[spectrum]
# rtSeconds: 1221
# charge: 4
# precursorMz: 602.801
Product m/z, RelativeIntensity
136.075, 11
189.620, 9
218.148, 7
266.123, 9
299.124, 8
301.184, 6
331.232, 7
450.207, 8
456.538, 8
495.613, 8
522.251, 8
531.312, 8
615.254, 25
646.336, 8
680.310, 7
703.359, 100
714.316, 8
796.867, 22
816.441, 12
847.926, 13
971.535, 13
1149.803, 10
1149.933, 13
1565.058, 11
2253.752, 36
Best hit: HQTTM(ox)VGTQAKTEYIGDEALAK - strong, 90%
Mods: oxidation on M5
Formula: C102H166N28O37S
Monoisotopic mass: 2407.1689 Da
Share of listed intensity explained: 69%
Bond coverage: 9 of 21
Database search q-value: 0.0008
Protein: Actin (SS50377_15845, V6LIA4)
Residues: 41-62
Organism: Spironucleus salmonicida
Measured neutral mass: 2407.175 Da
Order not fixed by the main ion series: H1-Q2, T3-M5, G7-Y14, E18-A19, A21-K22
Ion assignments: imm(Y) 136.075, y2 218.148, b2 266.123, b5-H2O^2 299.124, internal-AKT 301.184, y3 331.232, b4-H2O 450.207, internal-KTEY 522.251, y5 531.312, b5 615.254, y6 646.336, y7 703.359, b6 714.316, b14^2 796.867, y8 816.441, y16^2 847.926

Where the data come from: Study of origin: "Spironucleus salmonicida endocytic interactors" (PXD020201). Biological source: Spironucleus salmonicida. The study looks at the endocytic system of Giardia lamblia and related metamonads, including clathrin heavy chain (CHC) and light chain across lineages. For Spironucleus salmonicida, HA-tagged CHC interactors were identified by native (non-cross-linked) co-immunoprecipitation, with co-IPs from non-transgenic wild-type parasites as controls. Experimental condition: extract: native anti-HA co-immunoprecipitation eluate. Digest: trypsin. The mass spectrometer was Orbitrap Fusion Lumos.